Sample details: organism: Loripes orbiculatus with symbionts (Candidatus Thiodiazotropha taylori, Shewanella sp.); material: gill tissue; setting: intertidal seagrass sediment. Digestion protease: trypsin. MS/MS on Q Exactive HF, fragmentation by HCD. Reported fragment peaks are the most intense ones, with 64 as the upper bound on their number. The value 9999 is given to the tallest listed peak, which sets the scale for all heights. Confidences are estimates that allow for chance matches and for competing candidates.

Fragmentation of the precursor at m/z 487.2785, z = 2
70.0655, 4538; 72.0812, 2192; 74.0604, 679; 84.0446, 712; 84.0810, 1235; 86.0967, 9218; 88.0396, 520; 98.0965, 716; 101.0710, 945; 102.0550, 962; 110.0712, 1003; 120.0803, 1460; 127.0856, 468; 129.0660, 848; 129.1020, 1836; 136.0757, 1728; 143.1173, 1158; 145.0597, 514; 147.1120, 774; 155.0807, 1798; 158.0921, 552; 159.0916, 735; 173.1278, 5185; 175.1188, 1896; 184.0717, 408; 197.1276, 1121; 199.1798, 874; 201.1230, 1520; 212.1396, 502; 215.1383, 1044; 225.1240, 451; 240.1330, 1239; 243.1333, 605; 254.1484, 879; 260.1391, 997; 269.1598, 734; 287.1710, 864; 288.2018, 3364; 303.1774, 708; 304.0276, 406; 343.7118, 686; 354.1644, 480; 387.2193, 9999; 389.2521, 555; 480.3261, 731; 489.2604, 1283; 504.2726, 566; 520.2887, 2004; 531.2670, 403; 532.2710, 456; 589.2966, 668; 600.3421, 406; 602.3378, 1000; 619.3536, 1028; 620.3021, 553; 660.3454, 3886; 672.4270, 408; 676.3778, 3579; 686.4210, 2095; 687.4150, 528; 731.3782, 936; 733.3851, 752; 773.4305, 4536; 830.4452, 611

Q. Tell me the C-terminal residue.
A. Arginine, written R.

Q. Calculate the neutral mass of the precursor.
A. By the relation M = (m/z − 1.00728) × 2, M is 972.542 Da.

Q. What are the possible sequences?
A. SLPGVMTIR
Confidence: 99%

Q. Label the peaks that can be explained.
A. 70.0655 -> imm P | 72.0812 -> imm V | 74.0604 -> imm T | 86.0967 -> imm L/I | 127.0856 -> int(PG-CO) | 155.0807 -> int(PG) | 158.0921 -> y1-NH3 | 173.1278 -> a2 | 175.1188 -> y1 | 197.1276 -> int(TI-H2O) | 201.1230 -> b2 | 215.1383 -> int(TI) | 254.1484 -> int(PGV) | 288.2018 -> y2 | 387.2193 -> y7^2 | 389.2521 -> y3 | 520.2887 -> y4 | 619.3536 -> y5 | 676.3778 -> y6 | 773.4305 -> y7

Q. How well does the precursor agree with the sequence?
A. Calc. m/z 487.2786, error -0.2 ppm.

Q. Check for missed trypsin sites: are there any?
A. No, none.